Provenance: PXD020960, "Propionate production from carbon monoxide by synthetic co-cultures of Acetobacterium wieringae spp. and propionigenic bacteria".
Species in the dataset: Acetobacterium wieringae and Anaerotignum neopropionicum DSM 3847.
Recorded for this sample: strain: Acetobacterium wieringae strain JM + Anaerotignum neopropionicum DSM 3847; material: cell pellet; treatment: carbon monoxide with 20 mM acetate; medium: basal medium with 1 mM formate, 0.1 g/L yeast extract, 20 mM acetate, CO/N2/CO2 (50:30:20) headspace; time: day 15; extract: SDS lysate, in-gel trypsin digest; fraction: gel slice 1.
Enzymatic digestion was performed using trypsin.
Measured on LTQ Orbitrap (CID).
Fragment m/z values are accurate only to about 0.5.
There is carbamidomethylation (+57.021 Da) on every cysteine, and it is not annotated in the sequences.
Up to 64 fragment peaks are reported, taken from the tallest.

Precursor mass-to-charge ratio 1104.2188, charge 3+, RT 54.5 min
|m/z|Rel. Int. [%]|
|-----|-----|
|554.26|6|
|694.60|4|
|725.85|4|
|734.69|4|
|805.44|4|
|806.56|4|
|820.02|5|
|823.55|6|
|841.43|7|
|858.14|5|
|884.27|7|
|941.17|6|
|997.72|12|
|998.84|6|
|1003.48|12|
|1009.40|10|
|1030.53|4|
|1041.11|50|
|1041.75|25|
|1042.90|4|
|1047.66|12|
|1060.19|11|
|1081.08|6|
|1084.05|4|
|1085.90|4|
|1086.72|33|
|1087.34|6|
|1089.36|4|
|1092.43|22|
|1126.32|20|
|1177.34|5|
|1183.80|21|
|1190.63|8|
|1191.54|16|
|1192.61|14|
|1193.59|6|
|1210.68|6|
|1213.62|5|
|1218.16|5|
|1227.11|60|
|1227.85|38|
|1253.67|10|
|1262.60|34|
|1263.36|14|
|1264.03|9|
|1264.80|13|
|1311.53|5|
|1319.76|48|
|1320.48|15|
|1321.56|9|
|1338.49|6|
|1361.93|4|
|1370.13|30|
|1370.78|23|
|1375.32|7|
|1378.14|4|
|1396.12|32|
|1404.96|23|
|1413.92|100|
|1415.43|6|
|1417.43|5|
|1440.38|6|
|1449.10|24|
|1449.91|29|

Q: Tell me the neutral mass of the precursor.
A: 3309.635 Da, found by subtracting 1.00728 from the m/z and multiplying the difference by 3.

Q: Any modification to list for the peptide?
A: No modifications to list.

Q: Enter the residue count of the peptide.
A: 32 residues.

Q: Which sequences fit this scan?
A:
#1 GLDQASTNASDGISLLQTAEGALNETHSILQR [99%]

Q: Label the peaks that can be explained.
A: 1413.92 -> y27^2; 1227.11 -> y23^2; 1041.11 -> y19^2; 1319.76 -> y25^2; 1262.60 -> y24^2; 1370.13 -> y26^2; 1449.10 -> y28^2; 1404.96 -> y27-18^2; 1183.80 -> y22^2; 1126.32 -> y21^2; 1264.80 -> y11-17; 1047.66 -> y30^3; 997.72 -> y18^2; 1009.40 -> y29^3; 1253.67 -> y24-18^2; 841.43 -> b9-17; 941.17 -> y17^2; 1210.68 -> y10; 554.26 -> b6-18; 1213.62 -> b13-17

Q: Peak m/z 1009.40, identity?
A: That's y29^3 at m/z 1009.40, in other words the last 29 residues (QASTNASDGISLLQTAEGALNETHSILQR), charge 3+.

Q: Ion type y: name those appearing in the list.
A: y10, y17, y18, y19, y21, y22, y23, y24, y25, y26, y27, y28, y29 and y30.

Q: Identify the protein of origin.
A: Flagellin (FXB42_08730, A0A5D0WNR5, Acetobacterium wieringae), residues 58 to 89 (shared; other genes: 1).

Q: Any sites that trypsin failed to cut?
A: The peptide contains none.